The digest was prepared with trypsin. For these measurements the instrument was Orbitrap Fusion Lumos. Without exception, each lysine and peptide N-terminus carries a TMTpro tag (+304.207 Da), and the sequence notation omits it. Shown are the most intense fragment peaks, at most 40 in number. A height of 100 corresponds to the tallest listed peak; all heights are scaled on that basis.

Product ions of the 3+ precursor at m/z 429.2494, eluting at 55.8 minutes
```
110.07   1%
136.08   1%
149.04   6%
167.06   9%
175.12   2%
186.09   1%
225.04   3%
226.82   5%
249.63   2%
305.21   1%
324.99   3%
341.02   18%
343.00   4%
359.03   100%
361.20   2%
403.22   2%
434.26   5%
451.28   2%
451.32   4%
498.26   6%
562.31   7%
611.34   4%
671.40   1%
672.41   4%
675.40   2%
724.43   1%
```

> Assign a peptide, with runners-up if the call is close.
1. EQIIHWR 99%

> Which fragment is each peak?
b(2) = 562.31, y(3) = 498.26, b(1) = 434.26, y(4) = 611.34, y(2) = 361.20, y(3)^2 = 249.63, b(3) = 675.40, y(1) = 175.12, imm(H) = 110.07, y(5) = 724.43, intact tag = 305.21